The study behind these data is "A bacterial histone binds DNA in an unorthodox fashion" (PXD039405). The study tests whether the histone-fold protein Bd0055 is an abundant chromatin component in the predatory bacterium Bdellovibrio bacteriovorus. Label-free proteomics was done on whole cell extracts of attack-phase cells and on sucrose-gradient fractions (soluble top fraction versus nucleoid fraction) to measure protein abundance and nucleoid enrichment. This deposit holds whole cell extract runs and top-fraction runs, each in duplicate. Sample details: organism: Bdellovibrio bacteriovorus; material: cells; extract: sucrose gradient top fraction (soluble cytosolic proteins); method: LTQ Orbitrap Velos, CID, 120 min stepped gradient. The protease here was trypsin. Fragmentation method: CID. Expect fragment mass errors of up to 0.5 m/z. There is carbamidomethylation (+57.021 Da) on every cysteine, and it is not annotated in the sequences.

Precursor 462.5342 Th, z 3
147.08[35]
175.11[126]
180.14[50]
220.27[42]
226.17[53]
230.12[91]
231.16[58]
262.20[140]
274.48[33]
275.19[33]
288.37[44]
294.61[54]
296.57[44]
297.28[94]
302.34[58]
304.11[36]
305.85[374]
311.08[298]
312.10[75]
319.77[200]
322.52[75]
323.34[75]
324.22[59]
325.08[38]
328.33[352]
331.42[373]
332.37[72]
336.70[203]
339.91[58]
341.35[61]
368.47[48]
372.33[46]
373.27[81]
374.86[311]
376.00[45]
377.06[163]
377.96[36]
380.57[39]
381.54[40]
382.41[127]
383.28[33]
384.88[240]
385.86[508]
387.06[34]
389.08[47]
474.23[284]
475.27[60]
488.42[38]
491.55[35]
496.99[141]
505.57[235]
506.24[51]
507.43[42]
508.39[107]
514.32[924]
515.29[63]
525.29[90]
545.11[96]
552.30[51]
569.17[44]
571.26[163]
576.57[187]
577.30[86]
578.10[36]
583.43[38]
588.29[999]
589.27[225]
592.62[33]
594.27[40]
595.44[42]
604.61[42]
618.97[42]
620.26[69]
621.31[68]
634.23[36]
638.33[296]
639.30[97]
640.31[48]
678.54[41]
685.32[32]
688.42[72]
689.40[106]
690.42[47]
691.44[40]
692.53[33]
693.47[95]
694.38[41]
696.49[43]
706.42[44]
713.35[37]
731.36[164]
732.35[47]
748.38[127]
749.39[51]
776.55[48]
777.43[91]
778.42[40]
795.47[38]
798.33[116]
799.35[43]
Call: TGHDNLCNDPSR
Posterior probability: 99%
Close rivals: none
Molecular formula: C53H84N20O22S
Monoisotopic mass: 1384.5790 Da
Precursor mass error: +1.3 ppm
Explained intensity: 38%
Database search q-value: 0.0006
Protein's organism: Bdellovibrio bacteriovorus
Residues the ladder does not order: T1-N5
Fragment matches:
- y5, 588.29
- b9²⁺, 514.32
- y6²⁺, 374.86
- b6, 638.33
- y4, 474.23
- y5 isotope, 589.27
- b6²⁺, 319.77
- y5-NH3, 571.26
- y2, 262.20
- y6, 748.38
- y1, 175.11
- b7, 798.33
- b6 isotope, 639.30
- b5, 525.29
- y4 isotope, 475.27
- y6 isotope, 749.39
- b7 isotope, 799.35